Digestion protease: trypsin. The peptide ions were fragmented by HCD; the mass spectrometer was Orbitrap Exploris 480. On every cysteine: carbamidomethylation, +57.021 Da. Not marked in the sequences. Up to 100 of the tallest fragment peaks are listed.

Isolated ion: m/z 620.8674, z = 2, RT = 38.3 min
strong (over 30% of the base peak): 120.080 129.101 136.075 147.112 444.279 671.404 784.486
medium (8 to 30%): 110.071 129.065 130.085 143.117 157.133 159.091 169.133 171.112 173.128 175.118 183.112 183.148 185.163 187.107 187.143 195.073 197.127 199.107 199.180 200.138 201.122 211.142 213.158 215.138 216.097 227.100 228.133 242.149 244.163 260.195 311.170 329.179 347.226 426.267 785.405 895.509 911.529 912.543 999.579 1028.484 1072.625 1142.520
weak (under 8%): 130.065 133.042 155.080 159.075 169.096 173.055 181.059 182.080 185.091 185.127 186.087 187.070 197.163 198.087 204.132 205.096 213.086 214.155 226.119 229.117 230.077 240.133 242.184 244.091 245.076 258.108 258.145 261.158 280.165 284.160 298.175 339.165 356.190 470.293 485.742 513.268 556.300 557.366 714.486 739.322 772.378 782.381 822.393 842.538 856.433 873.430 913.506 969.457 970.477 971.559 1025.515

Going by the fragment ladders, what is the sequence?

Precursor m/z 620.8674 at 2+ works out to 1239.720 Da neutral mass.

Reading the y ions from the C-terminus, with water plus a proton (19.018) as the start:
y1 147.112: +128.094 = K
y2 260.195: +113.083 = L/I
y3 347.226: +87.031 = S
y4 444.279: +97.053 = P
y5 557.366: +113.087 = L/I
y6 671.404: +114.038 = N
y7 784.486: +113.082 = L/I
y8 912.543: +128.057 = Q
y9 999.579: +87.036 = S
Taking the last y ion from MH+ leaves 241.15 = a gap that could be L/I + Q

b series | from N-terminus | start H+ (1.007):
b 129.065: +128.058 = a gap that could be Q, or A + G
b 242.149: +113.084 = L/I
b 329.179: +87.030 = S

So far the sequence reads [gap 128.058]LSQLNLPSLK, with masses in place of the unread parts. L stands for leucine or isoleucine, which have the same mass.

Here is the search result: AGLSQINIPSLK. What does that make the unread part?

128.058: AG, 128.059 by calculation
Whole peptide: calculated 1239.719 Da, measured 1239.720.

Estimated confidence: secure
Fragment assignments:
- y1, 147.112
- y2, 260.195
- y3, 347.226
- y4, 444.279
- y5, 557.366
- y6, 671.404
- y7, 784.486
- y8, 912.543
- y9, 999.579
- b2, 129.065
- b3, 242.149
- b4, 329.179
- y1-18, 129.101
- y1-17, 130.085
- y2-18, 242.184
- y4-18, 426.267
- y8-17, 895.509
- b4-18, 311.170
- a3, 214.155
- internal GLS-18, 240.133
- internal GLS, 258.145
- internal IPS-18, 280.165
- internal IPS, 298.175
- internal QIN, 356.190